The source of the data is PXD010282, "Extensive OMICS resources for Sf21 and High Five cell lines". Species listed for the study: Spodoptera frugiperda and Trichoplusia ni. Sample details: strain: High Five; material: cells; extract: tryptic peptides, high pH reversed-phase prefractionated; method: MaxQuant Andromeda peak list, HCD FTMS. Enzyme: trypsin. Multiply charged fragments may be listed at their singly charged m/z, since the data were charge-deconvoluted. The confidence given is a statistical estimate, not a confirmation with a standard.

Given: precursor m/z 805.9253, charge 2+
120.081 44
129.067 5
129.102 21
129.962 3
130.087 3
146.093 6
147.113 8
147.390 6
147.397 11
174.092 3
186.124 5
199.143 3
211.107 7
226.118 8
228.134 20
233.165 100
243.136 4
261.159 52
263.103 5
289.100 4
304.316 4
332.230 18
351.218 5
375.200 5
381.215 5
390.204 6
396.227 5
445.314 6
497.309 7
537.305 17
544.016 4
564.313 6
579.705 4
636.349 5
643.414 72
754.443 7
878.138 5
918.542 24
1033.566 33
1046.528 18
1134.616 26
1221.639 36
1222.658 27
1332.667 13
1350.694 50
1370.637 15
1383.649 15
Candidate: FLESTDFQPTIGKK [99%]
Formula: C74H115N17O23
Monoisotopic mass: 1609.8352 Da
Share of listed intensity explained: 71%
Backbone bonds with an ion: 9 of 13
Neutral mass: 1609.836 Da
Residues whose order the peaks leave open: F1-L2, F7-Q8, P9-T10, G12-K13
Annotation:
147.113: y1
332.230: y3
445.314: y4
643.414: y6
918.542: y8
1033.566: y9
1134.616: y10
1221.639: y11
1350.694: y12
261.159: b2
390.204: b3
129.102: y1-H2O
130.087: y1-NH3
754.443: y7-NH3
233.165: a2
186.124: int GK
226.118: int QP
243.136: int LE
263.103: int DF
497.309: int PTIGK
120.081: imm F